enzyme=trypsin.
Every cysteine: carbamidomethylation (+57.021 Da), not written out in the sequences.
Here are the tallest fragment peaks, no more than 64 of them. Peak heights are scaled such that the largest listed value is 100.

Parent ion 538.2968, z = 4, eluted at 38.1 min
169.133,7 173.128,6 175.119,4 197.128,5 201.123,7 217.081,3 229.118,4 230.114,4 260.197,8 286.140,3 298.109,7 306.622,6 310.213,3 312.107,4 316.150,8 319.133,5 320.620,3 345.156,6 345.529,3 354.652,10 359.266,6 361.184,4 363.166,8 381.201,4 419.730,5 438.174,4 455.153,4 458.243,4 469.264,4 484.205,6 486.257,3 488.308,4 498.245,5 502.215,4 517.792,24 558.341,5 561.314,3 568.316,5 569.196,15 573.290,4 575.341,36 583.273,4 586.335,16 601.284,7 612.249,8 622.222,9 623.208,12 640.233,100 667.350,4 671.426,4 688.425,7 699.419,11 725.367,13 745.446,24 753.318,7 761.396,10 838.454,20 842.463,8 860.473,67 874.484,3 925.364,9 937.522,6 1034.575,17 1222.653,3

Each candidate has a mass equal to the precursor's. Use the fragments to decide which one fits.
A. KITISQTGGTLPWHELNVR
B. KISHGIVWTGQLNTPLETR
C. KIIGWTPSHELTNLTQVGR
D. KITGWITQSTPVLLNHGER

KITGWITQSTPVLLNHGER, option D. b and y ions matched: 1 for A, 1 for B, 2 for C and 15 for D.

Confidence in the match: firm
Marked peaks: 517.792 = y9^2, 838.454 = y7, 1034.575 = y9, 586.335 = b5, 725.367 = y6, 699.419 = b6, 937.522 = y8, 345.156 = internal TGW, 498.245 = y4, 419.730 = y7^2, 568.316 = y10^2, 558.341 = a5, 458.243 = internal ITGW, 438.174 = internal NHGE, 469.264 = y8^2, 671.426 = a6, 361.184 = y3, 175.119 = y1, 667.350 = y12-NH3^2, 310.213 = internal PVL, 286.140 = internal STP, 1222.653 = y11, 345.529 = y9^3